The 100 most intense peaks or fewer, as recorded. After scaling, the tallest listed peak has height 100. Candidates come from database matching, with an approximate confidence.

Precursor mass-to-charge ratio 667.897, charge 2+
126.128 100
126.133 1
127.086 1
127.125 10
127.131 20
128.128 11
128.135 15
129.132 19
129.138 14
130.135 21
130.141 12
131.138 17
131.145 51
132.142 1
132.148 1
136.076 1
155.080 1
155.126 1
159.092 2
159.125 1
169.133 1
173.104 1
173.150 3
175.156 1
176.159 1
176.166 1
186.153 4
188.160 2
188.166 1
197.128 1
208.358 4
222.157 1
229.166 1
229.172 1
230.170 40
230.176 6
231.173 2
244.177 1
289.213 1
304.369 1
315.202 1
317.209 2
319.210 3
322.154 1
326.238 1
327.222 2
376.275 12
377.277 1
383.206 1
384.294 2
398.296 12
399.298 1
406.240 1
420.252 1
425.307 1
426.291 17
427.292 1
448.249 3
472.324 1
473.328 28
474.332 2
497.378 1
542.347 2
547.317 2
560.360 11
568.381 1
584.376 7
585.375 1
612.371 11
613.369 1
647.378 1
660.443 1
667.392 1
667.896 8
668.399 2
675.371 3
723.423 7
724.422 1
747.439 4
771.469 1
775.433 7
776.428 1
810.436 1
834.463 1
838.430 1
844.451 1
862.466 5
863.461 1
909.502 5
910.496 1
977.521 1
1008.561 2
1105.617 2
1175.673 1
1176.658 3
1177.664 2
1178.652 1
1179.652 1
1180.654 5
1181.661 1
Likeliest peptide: (tmt)-PVWYSPK(tmt) (high)
Modifications: a TMT 6/10/11-plex tag on the N-terminus and a TMT 6/10/11-plex tag on K7
Intensity explained: 85%
From protein: Bifunctional glutamate/proline--tRNA ligase (EPRS1, P07814)
Residues: 543-549
Annotated peaks:
reporter ion 126.128
reporter ion 126.133
reporter ion 127.125
reporter ion 127.131
reporter ion 128.128
reporter ion 128.135
reporter ion 129.132
reporter ion 129.138
reporter ion 130.135
reporter ion 130.141
reporter ion 131.138
reporter ion 131.145
reporter ion+i 132.142
reporter ion+i 132.148
imm. Y 136.076
imm. W 159.092
whole tag 230.170
whole tag+i 231.173
b1 327.222
y1 376.275
y1+i 377.277
a2 398.296
a2+i 399.298
b2 426.291
b2+i 427.292
y2 473.328
y2+i 474.332
y3-H2O 542.347
y3 560.360
a3 584.376
a3+i 585.375
b3 612.371
b3+i 613.369
prec^2 667.896
prec^2+i 668.399
y4 723.423
y4+i 724.422
a4 747.439
b4 775.433
b5-H2O 844.451
b5 862.466
b5+i 863.461
y5 909.502

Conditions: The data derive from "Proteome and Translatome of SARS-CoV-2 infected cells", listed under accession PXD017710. Sample from Homo sapiens. Conditions of this sample: run type: fraction series; material: cells; fraction: 7. The proteins had been digested by trypsin. Acquired on Q Exactive HF with HCD.